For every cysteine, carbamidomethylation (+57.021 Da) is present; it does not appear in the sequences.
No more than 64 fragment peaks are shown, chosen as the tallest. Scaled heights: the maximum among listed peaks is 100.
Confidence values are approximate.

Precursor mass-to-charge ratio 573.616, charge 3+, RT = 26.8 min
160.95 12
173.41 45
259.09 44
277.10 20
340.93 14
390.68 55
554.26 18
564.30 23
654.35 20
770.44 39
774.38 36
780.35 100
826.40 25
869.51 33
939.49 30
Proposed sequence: ATVADRDPIPEYESR
Chance of being right: 60%
Close rivals: something else (40%)
Ion assignments: {"y(6)++": 390.68, "y(4)": 554.26, "y(6)": 780.35, "b(8)": 826.40, "b(9)": 939.49}

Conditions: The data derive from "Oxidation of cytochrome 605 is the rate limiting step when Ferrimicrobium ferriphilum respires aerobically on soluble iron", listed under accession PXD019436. Sample: Ferrimicrobium acidiphilum DSM 19497. The sample: strain: DSM 19497; material: cells. Proteolysis: trypsin. Acquired on Orbitrap Fusion with HCD.